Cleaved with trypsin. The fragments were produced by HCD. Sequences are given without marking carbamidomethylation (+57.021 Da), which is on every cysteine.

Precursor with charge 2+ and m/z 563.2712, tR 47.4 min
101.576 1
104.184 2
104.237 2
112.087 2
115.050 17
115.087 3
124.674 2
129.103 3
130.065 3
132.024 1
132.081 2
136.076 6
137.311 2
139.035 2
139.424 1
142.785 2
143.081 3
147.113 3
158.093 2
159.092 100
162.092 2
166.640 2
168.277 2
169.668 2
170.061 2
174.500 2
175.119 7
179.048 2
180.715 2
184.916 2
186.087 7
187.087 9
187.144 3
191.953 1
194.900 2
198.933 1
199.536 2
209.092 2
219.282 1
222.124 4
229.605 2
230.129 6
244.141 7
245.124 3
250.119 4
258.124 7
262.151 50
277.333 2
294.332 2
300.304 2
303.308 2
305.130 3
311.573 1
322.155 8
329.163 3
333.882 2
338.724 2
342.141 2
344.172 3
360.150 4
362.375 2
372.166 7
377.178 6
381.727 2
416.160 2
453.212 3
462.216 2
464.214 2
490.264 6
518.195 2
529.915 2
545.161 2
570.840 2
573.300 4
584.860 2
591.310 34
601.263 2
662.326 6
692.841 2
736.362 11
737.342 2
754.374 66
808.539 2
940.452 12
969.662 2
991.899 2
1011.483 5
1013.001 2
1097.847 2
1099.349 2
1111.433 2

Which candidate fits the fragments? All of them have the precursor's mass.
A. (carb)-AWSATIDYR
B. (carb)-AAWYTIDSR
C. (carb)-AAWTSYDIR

(carb)-AAWYTIDSR (B). Match counts for b and y ions: 4 for A, 11 for B and 7 for C.

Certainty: 0.99
Fragment assignments: immonium R-NH3 (112.087), b1+ (115.050), immonium Y (136.076), a2+ (158.093), immonium W (159.092), y1+ (175.119), b2+ (186.087), internal-AW-CO (230.129), y2-H2O+ (244.141), y2-NH3+ (245.124), internal-AW (258.124), y2+ (262.151), a3+ (344.172), y3-NH3+ (360.150), b3+ (372.166), y3+ (377.178), y7-NH3++ (462.216), y4+ (490.264), y5-H2O+ (573.300), y5+ (591.310), y6-H2O+ (736.362), y6-NH3+ (737.342), y6+ (754.374), y7+ (940.452), y8+ (1011.483)